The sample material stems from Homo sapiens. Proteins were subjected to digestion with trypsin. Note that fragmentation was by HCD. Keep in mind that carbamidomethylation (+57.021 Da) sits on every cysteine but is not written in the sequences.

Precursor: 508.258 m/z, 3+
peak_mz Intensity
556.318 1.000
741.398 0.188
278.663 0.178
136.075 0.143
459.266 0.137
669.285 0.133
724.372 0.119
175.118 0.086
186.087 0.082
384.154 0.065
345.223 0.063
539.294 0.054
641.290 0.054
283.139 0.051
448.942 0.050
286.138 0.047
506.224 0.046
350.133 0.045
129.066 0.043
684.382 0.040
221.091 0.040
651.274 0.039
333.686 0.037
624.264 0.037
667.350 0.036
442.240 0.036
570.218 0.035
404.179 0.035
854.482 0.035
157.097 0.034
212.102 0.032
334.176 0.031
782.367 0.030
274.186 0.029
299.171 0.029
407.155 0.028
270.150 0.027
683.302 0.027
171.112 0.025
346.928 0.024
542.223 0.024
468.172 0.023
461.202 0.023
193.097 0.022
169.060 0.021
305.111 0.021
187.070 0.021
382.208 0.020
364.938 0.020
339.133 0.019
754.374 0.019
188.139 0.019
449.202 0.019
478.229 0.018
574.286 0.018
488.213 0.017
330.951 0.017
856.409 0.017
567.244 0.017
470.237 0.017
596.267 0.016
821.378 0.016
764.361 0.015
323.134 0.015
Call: VGEYGYLGQPNAVR, very strong, 99%
Mods: none; Chemical formula: C68H103N19O21; Calculated mass: 1521.7576 Da; Share of listed intensity explained: 85%; Bonds covered: 12 of 13; Source protein: Homeobox protein Hox-A1 (HOXA1, P49639); Position in protein: 220-233; Species: Homo sapiens; Neutral mass: 1521.752 Da; Residues the ladder does not order: V1-G2
Explained peaks: 556.318 -> y5, 741.398 -> y7, 278.663 -> y5 2+, 136.075 -> imm. Y, 459.266 -> y4, 669.285 -> b6, 724.372 -> y7-NH3, 175.118 -> y1, 186.087 -> int. GQ, 384.154 -> int. YGY, 345.223 -> y3, 539.294 -> y5-NH3, 641.290 -> a6, 283.139 -> int. GQP, 286.138 -> b3, 506.224 -> b5, 350.133 -> int. GEY, 684.382 -> y6, 221.091 -> int. YG, 651.274 -> b6-H2O, 667.350 -> y6-NH3, 442.240 -> y4-NH3, 854.482 -> y8, 157.097 -> b2, 212.102 -> int. PN, 334.176 -> y6-NH3 2+, 782.367 -> b7, 274.186 -> y2, 299.171 -> int. LGQ, 407.155 -> int. GEYG, 270.150 -> y5-NH3 2+, 171.112 -> int. LG, 193.097 -> int. YG-CO, 169.060 -> int. GE-H2O, 187.070 -> int. GE, 382.208 -> int. PNAV, 754.374 -> a7, 449.202 -> b4, 478.229 -> a5, 488.213 -> b5-H2O, 821.378 -> b8-H2O, 764.361 -> b7-H2O